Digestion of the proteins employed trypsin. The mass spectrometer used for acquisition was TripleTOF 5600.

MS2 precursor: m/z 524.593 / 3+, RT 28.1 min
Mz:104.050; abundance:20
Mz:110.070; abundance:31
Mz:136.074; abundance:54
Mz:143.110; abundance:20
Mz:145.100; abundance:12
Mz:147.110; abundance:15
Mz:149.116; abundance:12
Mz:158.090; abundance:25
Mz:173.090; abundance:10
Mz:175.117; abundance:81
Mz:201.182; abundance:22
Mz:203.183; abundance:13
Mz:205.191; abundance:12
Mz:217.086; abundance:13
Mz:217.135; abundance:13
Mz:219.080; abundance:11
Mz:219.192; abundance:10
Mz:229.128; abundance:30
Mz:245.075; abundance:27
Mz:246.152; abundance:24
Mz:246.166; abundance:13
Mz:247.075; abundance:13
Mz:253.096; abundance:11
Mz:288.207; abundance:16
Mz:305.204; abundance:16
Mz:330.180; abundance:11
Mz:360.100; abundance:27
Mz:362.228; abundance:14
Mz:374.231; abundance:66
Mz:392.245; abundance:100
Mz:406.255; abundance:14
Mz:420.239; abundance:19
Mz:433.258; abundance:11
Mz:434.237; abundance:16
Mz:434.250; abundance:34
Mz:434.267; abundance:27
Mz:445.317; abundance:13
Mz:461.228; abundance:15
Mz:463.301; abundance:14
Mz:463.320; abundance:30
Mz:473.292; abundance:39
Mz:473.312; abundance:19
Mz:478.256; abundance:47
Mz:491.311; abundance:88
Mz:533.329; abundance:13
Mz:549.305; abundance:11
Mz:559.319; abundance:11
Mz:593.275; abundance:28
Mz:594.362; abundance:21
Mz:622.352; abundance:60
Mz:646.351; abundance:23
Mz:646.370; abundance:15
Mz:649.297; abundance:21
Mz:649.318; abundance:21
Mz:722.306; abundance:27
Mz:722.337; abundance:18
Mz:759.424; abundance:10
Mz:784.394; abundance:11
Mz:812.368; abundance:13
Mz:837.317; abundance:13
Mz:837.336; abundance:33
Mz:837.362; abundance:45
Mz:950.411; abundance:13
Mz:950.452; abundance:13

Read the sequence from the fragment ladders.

Converting the precursor at m/z 524.593 (3+) to neutral mass gives 1570.757 Da.

Stepping through the y ions from the C-terminus, beginning from water plus a proton (19.018):
y1 175.117: +156.099 = R
y2 246.152: +71.035 = A
y(n) 593.275: +347.123 = a gap of unknown composition
y(n) 722.306: +129.031 = E
y(n) 837.336: +115.030 = D
y(n) 950.411: +113.075 = L/I
From the end of the y ladder to the whole peptide (MH+): 621.35 = a gap of unknown composition

Here is the b series, read from the N-terminus and starting from a proton (1.007):
b1 392.245: +391.238 = S with the terminal +304.21
b2 491.311: +99.066 = V
b3 622.352: +131.041 = M

These steps get as far as (itraq8)-SVMLDE[347.123 Da]AR, leaving the gaps open. L is written for L/I.

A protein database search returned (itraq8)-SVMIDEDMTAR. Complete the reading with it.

DMT weighs 347.115, for the gap of 347.123.
Total: 1570.764 Da calculated, 1570.757 Da from the precursor.

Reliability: 99%
Peak labels:
imm. M	104.050
y1-NH3	158.090
y1	175.117
y2-NH3	229.128
y2	246.152
y3-NH3	330.180
internal DED	360.100
b1	392.245
a2	463.320
b2-H2O	473.292
b2	491.311
y5	593.275
a3	594.362
b3	622.352
y6	722.306
y7	837.336
y8	950.411